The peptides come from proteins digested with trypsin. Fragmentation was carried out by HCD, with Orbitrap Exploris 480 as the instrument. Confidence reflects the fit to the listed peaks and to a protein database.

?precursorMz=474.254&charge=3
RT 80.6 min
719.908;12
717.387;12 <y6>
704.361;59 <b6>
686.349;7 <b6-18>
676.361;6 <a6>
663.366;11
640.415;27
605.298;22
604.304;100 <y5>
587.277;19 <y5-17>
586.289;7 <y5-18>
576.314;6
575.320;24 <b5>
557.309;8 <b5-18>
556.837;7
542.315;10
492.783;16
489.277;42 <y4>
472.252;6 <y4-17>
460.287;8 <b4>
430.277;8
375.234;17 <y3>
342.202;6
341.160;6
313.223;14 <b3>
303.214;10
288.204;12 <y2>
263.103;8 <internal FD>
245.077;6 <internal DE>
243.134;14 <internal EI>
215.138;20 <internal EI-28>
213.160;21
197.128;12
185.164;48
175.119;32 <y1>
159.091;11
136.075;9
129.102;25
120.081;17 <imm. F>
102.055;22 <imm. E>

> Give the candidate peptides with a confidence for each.
KAIFDEIDNSLR (prob. 0.99)